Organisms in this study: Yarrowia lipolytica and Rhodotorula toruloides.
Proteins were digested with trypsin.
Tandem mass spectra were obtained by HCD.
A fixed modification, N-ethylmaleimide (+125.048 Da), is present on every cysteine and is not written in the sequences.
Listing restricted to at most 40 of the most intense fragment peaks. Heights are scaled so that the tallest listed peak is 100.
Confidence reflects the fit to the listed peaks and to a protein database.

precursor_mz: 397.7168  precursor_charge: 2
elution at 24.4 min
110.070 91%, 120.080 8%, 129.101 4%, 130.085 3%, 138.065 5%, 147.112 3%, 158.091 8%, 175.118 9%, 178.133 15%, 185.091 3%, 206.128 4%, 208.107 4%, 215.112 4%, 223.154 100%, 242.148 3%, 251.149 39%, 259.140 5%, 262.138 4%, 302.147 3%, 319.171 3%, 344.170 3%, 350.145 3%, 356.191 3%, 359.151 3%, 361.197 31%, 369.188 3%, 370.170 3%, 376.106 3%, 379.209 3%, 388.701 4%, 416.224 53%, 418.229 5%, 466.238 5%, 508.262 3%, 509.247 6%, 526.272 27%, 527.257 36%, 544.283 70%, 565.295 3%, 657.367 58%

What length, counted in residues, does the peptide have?
Peptide length = 7 residues.

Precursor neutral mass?
793.419 Da, i.e. (m/z − 1.00728) × 2.

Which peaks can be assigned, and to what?
175.118 → y1
319.171 → y3
416.224 → y4
544.283 → y5
657.367 → y6
251.149 → b2
379.209 → b3
158.091 → y1-NH3
215.112 → y2-NH3
302.147 → y3-NH3
526.272 → y5-H2O
527.257 → y5-NH3
361.197 → b3-H2O
223.154 → a2
185.091 → int. PS
242.148 → int. IQ
370.170 → int. QPSG
110.070 → H immonium

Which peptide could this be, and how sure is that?
HIQPSGR
Match probability: 99%
Other possibilities: none

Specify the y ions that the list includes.
y1, y3, y4, y5 and y6.